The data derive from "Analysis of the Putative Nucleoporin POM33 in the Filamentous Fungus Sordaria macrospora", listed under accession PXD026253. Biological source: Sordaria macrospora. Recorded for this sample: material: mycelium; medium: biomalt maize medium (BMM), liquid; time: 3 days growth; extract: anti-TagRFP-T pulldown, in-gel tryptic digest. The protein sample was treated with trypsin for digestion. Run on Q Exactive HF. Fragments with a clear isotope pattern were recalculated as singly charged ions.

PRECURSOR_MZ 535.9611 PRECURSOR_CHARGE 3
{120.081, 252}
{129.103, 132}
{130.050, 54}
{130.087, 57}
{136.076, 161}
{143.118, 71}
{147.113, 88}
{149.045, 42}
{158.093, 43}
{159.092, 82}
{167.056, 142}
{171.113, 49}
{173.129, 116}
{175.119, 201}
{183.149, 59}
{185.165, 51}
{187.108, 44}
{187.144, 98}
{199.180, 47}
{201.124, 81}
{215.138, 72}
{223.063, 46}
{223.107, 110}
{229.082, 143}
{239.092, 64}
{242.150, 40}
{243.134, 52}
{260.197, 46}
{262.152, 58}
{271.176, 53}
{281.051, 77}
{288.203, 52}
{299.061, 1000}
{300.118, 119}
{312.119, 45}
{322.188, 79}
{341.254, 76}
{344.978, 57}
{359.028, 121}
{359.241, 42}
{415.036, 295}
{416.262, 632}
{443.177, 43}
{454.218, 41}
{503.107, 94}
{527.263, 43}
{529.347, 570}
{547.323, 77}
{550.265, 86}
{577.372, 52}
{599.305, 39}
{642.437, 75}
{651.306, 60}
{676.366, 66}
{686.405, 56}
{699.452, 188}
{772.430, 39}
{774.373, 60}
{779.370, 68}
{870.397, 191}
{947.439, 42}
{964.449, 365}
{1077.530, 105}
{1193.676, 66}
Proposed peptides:
  [Formyl]-AEAIHTQQGLLGALR (confidence 0.85)
  none of these (confidence 0.15)
Elemental formula: C69H116N22O22 | Explained intensity: 40% | Bonds covered: 13 of 14 | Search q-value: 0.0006 | Species: Sordaria macrospora | Precursor neutral mass: 1604.861 Da | Residues the ladder does not order: A1-E2
Ion assignments:
  158.093 y1-NH3
  175.119 y1
  229.082 b2
  242.150 internal LGA
  271.176 y2-NH3
  288.203 y2
  300.118 b3
  322.188 internal AIH
  359.241 y3
  416.262 y4
  454.218 b8²⁺
  529.347 y5
  550.265 b5
  642.437 y6
  651.306 b6
  699.452 y7
  779.370 b7
  964.449 b9
  1077.530 b10
  1193.676 y11